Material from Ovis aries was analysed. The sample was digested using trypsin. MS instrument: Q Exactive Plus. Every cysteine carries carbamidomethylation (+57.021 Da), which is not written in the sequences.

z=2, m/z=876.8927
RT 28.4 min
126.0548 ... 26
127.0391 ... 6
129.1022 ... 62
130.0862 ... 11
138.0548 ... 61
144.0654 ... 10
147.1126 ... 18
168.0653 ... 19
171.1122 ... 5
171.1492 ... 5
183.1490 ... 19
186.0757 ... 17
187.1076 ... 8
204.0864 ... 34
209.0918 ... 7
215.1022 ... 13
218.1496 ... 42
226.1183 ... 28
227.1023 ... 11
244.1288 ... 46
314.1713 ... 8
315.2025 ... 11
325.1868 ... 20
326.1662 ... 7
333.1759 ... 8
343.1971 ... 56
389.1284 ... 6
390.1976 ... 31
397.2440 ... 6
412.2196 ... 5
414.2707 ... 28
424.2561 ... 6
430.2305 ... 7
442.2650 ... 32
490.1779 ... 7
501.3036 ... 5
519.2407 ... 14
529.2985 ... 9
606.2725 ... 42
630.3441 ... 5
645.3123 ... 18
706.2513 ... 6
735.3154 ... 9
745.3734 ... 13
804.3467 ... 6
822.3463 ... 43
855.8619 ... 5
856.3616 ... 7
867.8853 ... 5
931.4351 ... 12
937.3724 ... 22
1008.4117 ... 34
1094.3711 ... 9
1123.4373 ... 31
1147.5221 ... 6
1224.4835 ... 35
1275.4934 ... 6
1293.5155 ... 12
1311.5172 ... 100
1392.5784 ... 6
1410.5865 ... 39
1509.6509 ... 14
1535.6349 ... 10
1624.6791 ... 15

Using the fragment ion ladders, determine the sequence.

The neutral mass of the precursor (m/z 876.8927, 2+) is 1751.771 Da.

The y series goes from the C-terminus, and its starting value is water plus a proton (19.018):
y1 147.1126: +128.0948 = K
y2 218.1496: +71.0370 = A
y3 333.1759: +115.0263 = D
y4 390.1976: +57.0217 = G
y5 519.2407: +129.0431 = E
y6 606.2725: +87.0318 = S
y7 735.3154: +129.0429 = E
y8 822.3463: +87.0309 = S
y9 937.3724: +115.0261 = D
y10 1008.4117: +71.0393 = A
y11 1123.4373: +115.0256 = D
y12 1224.4835: +101.0462 = T
y13 1311.5172: +87.0337 = S
y14 1410.5865: +99.0693 = V
y15 1509.6509: +99.0644 = V
y16 1624.6791: +115.0282 = D
Last y ion to whole peptide (MH+): 128.10 = K

In the b series, reading runs from the N-terminus and begins at a proton (1.007):
b2 244.1288: +243.1215 = a gap that fits D + K, or R + S (order open)
b3 343.1971: +99.0683 = V
b4 442.2650: +99.0679 = V
b5 529.2985: +87.0335 = S
b6 630.3441: +101.0456 = T
b7 745.3734: +115.0293 = D
b? 931.4351: +186.0617 = a gap that fits W, or A + D, or E + G (order open)
b? 1535.6349: +604.1998 = an unread stretch
What is left from the last b ion to MH+ less water: 199.13 = a gap that fits A + K (order open)

Match = KDVVSTDADSESEGDAK, mass (calc.) = 1751.770 Da.

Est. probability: 99%
Interpreted peaks: y_1-H2O = 129.1022, y_1-NH3 = 130.0862, y_1 = 147.1126, VS internal = 187.1076, DV internal = 215.1022, y_2 = 218.1496, b_2-H2O = 226.1183, b_2-NH3 = 227.1023, b_2 = 244.1288, DVV internal = 314.1713, a_3 = 315.2025, b_3-H2O = 325.1868, y_3 = 333.1759, b_3 = 343.1971, DADS internal = 389.1284, y_4 = 390.1976, a_4 = 414.2707, b_4-H2O = 424.2561, b_4 = 442.2650, a_5 = 501.3036, y_5 = 519.2407, b_5 = 529.2985, y_6 = 606.2725, b_6 = 630.3441, y_7 = 735.3154, b_7 = 745.3734, y_8 = 822.3463, precursor-H2O++ = 867.8853, b_9 = 931.4351, y_9 = 937.3724, y_10 = 1008.4117, y_11 = 1123.4373, y_12 = 1224.4835, y_13-H2O = 1293.5155, y_13 = 1311.5172, y_14-H2O = 1392.5784, y_14 = 1410.5865, y_15 = 1509.6509, b_15 = 1535.6349, y_16 = 1624.6791